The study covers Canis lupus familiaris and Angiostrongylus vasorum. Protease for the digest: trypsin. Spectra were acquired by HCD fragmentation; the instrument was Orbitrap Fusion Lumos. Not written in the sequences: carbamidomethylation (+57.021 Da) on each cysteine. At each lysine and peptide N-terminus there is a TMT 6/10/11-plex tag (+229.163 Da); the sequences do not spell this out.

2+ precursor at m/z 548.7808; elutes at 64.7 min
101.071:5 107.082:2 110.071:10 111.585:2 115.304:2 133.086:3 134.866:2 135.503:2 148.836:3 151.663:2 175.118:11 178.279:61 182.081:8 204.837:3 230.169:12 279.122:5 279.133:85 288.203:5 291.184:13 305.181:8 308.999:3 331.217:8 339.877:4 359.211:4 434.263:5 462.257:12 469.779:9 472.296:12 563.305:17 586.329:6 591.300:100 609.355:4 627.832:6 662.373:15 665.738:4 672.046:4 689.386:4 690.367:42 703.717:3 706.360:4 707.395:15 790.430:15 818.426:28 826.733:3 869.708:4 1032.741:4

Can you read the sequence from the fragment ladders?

The precursor ion (m/z 548.7808, charge 2+) has a neutral mass of 1095.547 Da.

The b series is read from the N-terminus and starts from a proton (1.007):
b1 331.217: +330.210 = T with the terminal +229.16
b2 462.257: +131.040 = M
b3 591.300: +129.043 = E
b4 690.367: +99.067 = V
b5 818.426: +128.059 = Q
MH+ less water exceeds the last b ion by 260.12, corresponding to perhaps L/I + M(+15.99), or P + Y (order unknown)

These steps get as far as TMEVQ{260.12}, leaving the gaps open.

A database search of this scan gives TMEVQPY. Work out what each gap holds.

260.12 = PY (calculated 260.116)
Its calculated mass is 1095.547 Da, and the precursor gives 1095.547.

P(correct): 0.98
Identified fragments:
- Imm-Q, 101.071
- y1, 182.081
- cleaved tag, 230.169
- y2, 279.133
- b1, 331.217
- a2, 434.263
- b2, 462.257
- a3, 563.305
- b3, 591.300
- a4, 662.373
- b4, 690.367
- a5, 790.430
- b5, 818.426